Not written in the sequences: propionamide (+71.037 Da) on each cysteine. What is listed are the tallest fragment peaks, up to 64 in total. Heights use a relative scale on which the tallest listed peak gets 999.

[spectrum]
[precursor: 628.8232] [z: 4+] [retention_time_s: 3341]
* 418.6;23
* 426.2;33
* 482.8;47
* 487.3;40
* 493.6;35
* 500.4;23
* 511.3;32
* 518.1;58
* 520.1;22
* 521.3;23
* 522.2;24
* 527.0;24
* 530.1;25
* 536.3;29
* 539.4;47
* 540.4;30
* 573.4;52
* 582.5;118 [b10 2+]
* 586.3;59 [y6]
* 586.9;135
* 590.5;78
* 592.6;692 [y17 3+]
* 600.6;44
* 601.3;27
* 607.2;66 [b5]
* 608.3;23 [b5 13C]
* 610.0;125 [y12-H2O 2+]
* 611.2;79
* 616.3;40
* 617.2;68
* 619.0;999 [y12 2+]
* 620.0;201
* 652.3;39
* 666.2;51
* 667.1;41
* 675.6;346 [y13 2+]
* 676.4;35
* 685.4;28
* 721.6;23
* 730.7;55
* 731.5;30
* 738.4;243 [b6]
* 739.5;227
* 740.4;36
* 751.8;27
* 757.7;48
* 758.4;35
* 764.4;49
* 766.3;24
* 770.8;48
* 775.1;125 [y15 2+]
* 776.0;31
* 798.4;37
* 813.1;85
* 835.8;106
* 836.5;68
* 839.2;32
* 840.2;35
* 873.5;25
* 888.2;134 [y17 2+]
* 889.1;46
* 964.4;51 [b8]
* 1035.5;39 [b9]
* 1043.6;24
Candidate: LKYDSMPEAQLGTLEIHGPIDGK
Probability: 99%
Chemical formula: C111H178N28O36S | Precursor error: -1.7 ppm | Intensity explained: 54% | Cleavages seen: 7 of 22 | Observed mass: 2511.264 Da

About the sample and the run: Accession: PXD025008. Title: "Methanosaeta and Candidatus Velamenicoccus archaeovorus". Sample conditions: run type: fraction series; organism: Methanosaeta and Candidatus Velamenicoccus archaeovorus (enrichment culture); material: cells; medium: methanogenic medium with limonene as carbon source; extract: 10 000 S pellet (10kS cells); fraction: gel slice 02. Digested with trypsin. Spectra from LTQ Orbitrap Velos, fragmentation method CID. Low-resolution MS/MS; allow 0.5 m/z on fragment masses.